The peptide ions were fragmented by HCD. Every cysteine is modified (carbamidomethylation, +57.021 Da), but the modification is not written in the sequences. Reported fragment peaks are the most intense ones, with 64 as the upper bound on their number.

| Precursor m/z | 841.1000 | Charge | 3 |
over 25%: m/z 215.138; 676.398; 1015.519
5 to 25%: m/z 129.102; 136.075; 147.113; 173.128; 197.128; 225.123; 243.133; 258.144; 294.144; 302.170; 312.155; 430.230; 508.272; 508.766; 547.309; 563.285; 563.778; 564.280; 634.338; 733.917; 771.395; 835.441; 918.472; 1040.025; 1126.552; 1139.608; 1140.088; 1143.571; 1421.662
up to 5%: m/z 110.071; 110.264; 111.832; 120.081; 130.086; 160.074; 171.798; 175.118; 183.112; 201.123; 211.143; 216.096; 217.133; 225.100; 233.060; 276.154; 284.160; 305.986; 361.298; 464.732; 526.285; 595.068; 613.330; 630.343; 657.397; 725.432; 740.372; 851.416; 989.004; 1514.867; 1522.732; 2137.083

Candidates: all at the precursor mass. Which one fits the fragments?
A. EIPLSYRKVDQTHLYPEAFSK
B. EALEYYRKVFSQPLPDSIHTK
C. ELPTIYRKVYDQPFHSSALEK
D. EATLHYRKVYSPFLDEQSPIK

Candidate C, ELPTIYRKVYDQPFHSSALEK. Totals of matched b and y ions: 4 for A, 2 for B, 11 for C and 1 for D.

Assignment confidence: 90%
Labelled peaks: 215.138 -> a2; 1015.519 -> y9; 634.338 -> y6; 129.102 -> y1-18; 563.285 -> y10-18(2+); 771.395 -> y7; 225.123 -> b2-18; 564.280 -> y10-17(2+) isotope; 1126.552 -> y10-17; 1421.662 -> y12; 243.133 -> b2; 563.778 -> y10-17(2+); 136.075 -> imm Y; 1140.088 -> y19(2+); 918.472 -> y8; 1143.571 -> y10; 147.113 -> y1; 258.144 -> y2-18; 547.309 -> y5; 835.441 -> parent-17(3+); 110.071 -> imm H; 276.154 -> y2; 130.086 -> y1-17; 211.143 -> internal-LP; 120.081 -> imm F